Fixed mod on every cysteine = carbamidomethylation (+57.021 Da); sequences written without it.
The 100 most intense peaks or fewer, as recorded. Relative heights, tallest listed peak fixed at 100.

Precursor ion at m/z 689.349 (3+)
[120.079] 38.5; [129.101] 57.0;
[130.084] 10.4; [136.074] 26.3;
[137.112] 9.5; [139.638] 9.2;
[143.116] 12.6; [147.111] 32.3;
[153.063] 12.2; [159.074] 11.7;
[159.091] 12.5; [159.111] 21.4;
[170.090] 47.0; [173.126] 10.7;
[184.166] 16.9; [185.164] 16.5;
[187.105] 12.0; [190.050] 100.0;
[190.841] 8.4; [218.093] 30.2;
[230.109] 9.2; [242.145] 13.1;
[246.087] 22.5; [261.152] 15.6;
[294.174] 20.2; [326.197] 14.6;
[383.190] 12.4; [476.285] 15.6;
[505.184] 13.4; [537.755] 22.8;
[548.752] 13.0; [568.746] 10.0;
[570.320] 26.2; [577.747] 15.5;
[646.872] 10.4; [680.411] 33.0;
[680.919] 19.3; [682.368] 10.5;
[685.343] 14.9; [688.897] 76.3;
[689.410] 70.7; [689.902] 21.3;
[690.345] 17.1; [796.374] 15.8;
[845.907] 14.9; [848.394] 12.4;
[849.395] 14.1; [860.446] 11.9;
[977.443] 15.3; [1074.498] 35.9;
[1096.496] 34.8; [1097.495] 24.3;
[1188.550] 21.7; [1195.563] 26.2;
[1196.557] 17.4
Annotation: 129.101 y1-H2O, 1096.496 y10, 147.111 y1, 218.093 a2, 136.074 imm Y, 1195.563 y11, 1097.495 y10 M+1, 246.087 b2, 1196.557 y11 M+1, 796.374 y7, 261.152 y3, 845.907 y16-NH3^2, 548.752 y10^2, 159.091 imm W, 187.105 y2-NH3, 130.084 y1-NH3
Likeliest peptide: NMLQTGLIVGGWDKYEGGK
Probability correct: 90%
Molecular formula: C92H144N24O28S | Monoisotopic mass: 2065.0303 Da | Intensity explained: 30% | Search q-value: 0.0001 | Measured neutral mass: 2065.025 Da | Stretches of unproven order: N1-M2, L3-I8, G10-W12, D13-E16

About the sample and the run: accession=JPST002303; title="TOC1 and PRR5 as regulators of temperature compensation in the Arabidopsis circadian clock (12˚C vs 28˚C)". Source species: Arabidopsis thaliana. Proteolysis was carried out with trypsin. These are HCD spectra acquired on Orbitrap Exploris 480.